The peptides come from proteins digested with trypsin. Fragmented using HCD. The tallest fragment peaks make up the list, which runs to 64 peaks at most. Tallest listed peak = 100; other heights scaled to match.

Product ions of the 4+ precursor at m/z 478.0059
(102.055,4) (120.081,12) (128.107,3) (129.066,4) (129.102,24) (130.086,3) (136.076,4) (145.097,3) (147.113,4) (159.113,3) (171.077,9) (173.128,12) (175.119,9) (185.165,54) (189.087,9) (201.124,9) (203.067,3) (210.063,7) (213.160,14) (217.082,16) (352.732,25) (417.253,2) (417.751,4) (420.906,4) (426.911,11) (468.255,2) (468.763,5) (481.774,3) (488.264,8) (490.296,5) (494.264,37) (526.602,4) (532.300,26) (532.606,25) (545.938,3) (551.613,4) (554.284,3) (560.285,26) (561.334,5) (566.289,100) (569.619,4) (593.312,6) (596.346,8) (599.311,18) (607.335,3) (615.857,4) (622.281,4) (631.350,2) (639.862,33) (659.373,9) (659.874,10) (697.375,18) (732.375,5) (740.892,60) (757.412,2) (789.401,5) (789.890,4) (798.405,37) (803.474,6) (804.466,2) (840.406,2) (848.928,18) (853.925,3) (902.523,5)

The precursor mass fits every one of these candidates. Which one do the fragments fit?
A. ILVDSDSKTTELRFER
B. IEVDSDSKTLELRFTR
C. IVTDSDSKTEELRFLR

C, that is, IVTDSDSKTEELRFLR. The counts of b and y ions that match are 3 for A, 2 for B and 17 for C.

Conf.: 99%
Peak labels: 102.055 is Imm-E, 120.081 is Imm-F, 173.128 is internal VT-CO, 175.119 is y1, 185.165 is a2, 189.087 is internal TD-CO, 201.124 is internal VT, 203.067 is internal DS, 213.160 is b2, 217.082 is internal TD, 352.732 is y5^2, 417.253 is y6^2, 426.911 is y10^3, 481.774 is y7^2, 494.264 is y12^3, 532.300 is y8^2, 532.606 is y13^3, 566.289 is y14^3, 596.346 is y9^2, 599.311 is y15^3, 631.350 is y10-NH3^2, 639.862 is y10^2, 697.375 is y11^2, 732.375 is y12-NH3^2, 740.892 is y12^2, 789.401 is y13-H2O^2, 789.890 is y13-NH3^2, 798.405 is y13^2, 848.928 is y14^2